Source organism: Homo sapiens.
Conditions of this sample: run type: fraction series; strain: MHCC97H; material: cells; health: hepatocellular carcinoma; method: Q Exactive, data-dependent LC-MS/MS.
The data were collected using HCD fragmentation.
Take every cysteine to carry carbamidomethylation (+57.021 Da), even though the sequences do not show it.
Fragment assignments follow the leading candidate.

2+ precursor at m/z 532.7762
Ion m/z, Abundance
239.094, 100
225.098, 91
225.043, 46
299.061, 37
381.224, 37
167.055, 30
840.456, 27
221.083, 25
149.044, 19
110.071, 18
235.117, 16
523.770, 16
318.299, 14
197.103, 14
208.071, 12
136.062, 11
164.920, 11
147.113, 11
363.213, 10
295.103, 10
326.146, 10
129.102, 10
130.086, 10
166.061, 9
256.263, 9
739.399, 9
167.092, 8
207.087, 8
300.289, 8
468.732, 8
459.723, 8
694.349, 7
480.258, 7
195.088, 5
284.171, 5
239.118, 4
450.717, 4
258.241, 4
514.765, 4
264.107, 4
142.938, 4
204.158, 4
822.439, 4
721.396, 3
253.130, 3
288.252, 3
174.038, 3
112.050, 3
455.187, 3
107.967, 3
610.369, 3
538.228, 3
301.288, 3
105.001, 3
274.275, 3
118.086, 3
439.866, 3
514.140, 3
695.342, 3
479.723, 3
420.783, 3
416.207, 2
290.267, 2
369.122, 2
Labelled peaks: 147.113 = y1; 284.171 = y2; 381.224 = y3; 610.369 = y5; 840.456 = y7; 225.098 = b2; 326.146 = b3; 455.187 = b4; 459.723 = b8++; 129.102 = y1-H2O; 130.086 = y1-NH3; 363.213 = y3-H2O; 721.396 = y6-H2O; 822.439 = y7-H2O; 480.258 = y8-H2O++; 207.087 = b2-H2O; 538.228 = b5-H2O; 450.717 = b8-H2O++; 197.103 = a2; 523.770 = prec-H2O++; 110.071 = Imm-H
Candidates: {"SHTETKPHK": "almost certain, 99%"}
Modified residues: none
Calculated mass: 1063.5411 Da
Error: -3.0 ppm
Cleavages seen: 6 of 8
Source protein: Zinc finger protein 384 (ZNF384, Q8TF68)
Species: Homo sapiens
Order taken from the database: S1-H2, T5-K6